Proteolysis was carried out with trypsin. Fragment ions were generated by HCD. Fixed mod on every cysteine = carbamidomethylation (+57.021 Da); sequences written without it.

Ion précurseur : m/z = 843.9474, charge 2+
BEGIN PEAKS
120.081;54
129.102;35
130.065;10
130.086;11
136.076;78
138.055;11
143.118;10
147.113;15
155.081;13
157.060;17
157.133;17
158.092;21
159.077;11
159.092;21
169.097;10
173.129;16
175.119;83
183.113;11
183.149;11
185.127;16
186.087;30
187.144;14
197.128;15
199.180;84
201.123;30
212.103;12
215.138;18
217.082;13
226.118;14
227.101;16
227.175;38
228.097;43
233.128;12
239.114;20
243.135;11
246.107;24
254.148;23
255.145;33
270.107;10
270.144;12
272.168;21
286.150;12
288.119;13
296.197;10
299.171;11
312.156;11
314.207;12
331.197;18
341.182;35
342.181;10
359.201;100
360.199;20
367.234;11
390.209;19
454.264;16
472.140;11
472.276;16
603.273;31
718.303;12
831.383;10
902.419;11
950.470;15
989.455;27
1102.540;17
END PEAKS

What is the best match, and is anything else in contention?
1. IISSAILSAIDEDSPR	99%

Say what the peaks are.
y(1)-NH3 at 158.092, y(1) at 175.119, a(2) at 199.180, b(2) at 227.175, SSA-H2O internal at 228.097, SSA internal at 246.107, y(2)-NH3 at 255.145, b(3)-H2O at 296.197, b(3) at 314.207, y(3)-NH3 at 342.181, y(3) at 359.201, b(5)-H2O at 454.264, b(5) at 472.276, y(5) at 603.273, y(6) at 718.303, y(7) at 831.383, y(8) at 902.419, y(9) at 989.455, y(10) at 1102.540